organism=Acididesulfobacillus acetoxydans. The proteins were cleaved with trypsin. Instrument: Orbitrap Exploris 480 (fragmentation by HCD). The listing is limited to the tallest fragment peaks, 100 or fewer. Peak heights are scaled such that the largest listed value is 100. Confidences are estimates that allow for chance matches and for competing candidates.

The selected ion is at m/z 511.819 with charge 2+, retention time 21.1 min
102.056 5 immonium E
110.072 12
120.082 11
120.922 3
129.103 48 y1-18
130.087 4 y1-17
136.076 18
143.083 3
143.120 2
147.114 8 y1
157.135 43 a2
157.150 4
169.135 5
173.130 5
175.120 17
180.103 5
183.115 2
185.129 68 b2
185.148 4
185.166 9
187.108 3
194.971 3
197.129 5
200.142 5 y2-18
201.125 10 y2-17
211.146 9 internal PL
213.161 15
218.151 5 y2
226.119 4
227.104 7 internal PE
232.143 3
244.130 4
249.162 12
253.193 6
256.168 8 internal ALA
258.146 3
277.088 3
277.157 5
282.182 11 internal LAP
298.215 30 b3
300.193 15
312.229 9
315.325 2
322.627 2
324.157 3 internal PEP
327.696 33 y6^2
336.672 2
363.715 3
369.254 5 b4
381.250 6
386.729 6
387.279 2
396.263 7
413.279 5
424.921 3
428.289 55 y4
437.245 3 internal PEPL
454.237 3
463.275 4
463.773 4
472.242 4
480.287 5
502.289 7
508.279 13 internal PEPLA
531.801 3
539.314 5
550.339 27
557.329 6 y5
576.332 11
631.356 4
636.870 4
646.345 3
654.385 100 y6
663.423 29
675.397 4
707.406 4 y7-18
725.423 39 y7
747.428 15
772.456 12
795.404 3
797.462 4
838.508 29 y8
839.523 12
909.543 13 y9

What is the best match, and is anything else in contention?
LALAPEPLAK (firm, 99%)

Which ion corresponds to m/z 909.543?
The peak at m/z 909.543 is the ion y9, which here means the last 9 residues (ALAPEPLAK), charge 1+.

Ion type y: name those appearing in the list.
y1, y2, y4, y5, y6, y7, y8 and y9.